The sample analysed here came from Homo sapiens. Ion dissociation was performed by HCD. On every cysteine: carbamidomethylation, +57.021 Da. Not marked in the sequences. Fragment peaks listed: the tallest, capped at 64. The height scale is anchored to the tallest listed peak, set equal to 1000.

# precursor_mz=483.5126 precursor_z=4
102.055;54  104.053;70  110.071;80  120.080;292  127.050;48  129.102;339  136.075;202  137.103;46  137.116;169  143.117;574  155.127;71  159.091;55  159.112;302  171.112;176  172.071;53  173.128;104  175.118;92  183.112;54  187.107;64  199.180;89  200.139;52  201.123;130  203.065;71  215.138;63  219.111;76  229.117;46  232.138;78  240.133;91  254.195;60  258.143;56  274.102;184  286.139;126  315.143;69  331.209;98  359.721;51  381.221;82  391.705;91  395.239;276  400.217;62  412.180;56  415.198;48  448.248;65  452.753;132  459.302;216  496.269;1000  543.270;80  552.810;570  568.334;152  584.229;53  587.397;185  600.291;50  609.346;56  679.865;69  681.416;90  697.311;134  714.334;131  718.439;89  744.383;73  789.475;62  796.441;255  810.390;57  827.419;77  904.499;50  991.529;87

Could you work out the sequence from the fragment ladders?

Precursor: m/z 483.5126; charge: 4+; neutral mass: 1930.021 Da.

y ladder (C-terminus first), start = water + proton (19.018):
y1 175.118: +156.100 = R
y2 232.138: +57.020 = G
y3 331.209: +99.071 = V
y4 459.302: +128.093 = K
y5 587.397: +128.095 = K
y6 718.439: +131.042 = M
y7 789.475: +71.036 = A
y8 904.499: +115.024 = D
y9 991.529: +87.030 = S
Remainder from the last y ion to MH+: 939.50 = a gap (residues unknown)

Series: b; read from: N-terminus; start: a proton (1.007):
b? 543.270: +542.263 = a gap (residues unknown)
b? 600.291: +57.021 = G
b? 714.334: +114.043 = N
b? 827.419: +113.085 = L/I

Between the cleavages of b 827.419 and y 991.529, by the precursor mass: 113.09 = L/I

Together the steps give (542.263 Da)GNLLSDAMKKVGR, with each open stretch written as its mass. Any L could be I.

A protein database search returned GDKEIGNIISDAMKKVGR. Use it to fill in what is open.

Gap 542.263 -> GDKEI (542.270)
Whole peptide: calculated 1930.031 Da, measured 1930.021.

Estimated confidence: 99%
Ions assigned:
| m/z | ion |
|---|---|
| 102.055 | imm(E) |
| 104.053 | imm(M) |
| 143.117 | internal IG-CO |
| 171.112 | internal IG |
| 172.071 | internal GN |
| 173.128 | internal IS-CO |
| 175.118 | y1 |
| 183.112 | internal IS-H2O |
| 201.123 | internal IS |
| 203.065 | internal SD |
| 232.138 | y2 |
| 240.133 | internal KE-H2O |
| 258.143 | internal KE |
| 274.102 | internal SDA |
| 331.209 | y3 |
| 359.721 | y6(2+) |
| 395.239 | y7(2+) |
| 412.180 | b4-H2O |
| 452.753 | y8(2+) |
| 459.302 | y4 |
| 496.269 | y9(2+) |
| 543.270 | b5 |
| 552.810 | y10(2+) |
| 587.397 | y5 |
| 600.291 | b6 |
| 609.346 | y11(2+) |
| 697.311 | b7-NH3 |
| 714.334 | b7 |
| 718.439 | y6 |
| 789.475 | y7 |
| 810.390 | b8-NH3 |
| 827.419 | b8 |
| 904.499 | y8 |
| 991.529 | y9 |